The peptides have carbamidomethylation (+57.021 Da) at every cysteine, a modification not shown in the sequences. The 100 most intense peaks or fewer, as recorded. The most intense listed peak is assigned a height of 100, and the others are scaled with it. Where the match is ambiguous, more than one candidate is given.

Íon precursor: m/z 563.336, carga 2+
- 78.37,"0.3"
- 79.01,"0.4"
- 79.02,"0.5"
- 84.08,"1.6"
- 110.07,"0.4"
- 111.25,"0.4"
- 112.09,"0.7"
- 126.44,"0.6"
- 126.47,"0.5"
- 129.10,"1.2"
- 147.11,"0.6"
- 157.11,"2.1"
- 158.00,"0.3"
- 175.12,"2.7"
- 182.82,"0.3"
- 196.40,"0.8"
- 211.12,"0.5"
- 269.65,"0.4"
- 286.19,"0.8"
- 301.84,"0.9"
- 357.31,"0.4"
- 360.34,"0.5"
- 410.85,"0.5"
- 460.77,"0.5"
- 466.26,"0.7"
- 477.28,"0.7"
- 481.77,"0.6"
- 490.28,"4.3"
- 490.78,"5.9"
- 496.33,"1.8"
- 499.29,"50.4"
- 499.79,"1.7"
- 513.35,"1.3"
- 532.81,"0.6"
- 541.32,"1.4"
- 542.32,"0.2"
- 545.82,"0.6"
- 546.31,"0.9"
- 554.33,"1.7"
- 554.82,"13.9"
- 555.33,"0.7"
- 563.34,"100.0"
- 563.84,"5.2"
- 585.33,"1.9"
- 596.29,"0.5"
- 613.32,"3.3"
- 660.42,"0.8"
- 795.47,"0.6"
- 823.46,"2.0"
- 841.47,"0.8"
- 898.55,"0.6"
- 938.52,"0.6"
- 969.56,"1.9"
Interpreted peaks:
147.11,y1
513.35,y4
660.42,y5
969.56,y8
466.26,b4
613.32,b5
823.46,b7
490.28,b8(2+)
129.10,y1-18
286.19,y2-17
496.33,y4-17
211.12,b2-17
596.29,b5-17
481.77,b8-17(2+)
585.33,a5
554.33,precursor-18(2+)
554.82,precursor-17(2+)
563.34,precursor(2+)
84.08,imm K-17
110.07,imm H
112.09,imm R-17
555.33,precursor-17(2+) M+1
563.84,precursor(2+) M+1
Putative peptide: RATHFPLRK (confidence 0.99)
Elemental formula: C51H84N18O11
Calculated monoisotopic mass: 1124.6567 Da
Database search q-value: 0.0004
Protein: 60S ribosomal protein L35 (SMACR_04365, A0A8S9A0P2)
Location: 113-121
Taxon: Sordaria macrospora
Precursor neutral mass: 1124.657 Da
Stretches of unproven order: A2-H4, P6-L7

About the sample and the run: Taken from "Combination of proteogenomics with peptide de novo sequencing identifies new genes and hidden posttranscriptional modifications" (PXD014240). Source species: Sordaria macrospora. Sample conditions: strain: R19027 (wild type); genotype: wild type; genome: PRJNA391581; material: mycelium; time: 7 days; medium: BMM liquid medium; method: trypsin digestion, pH 8. Protease: trypsin.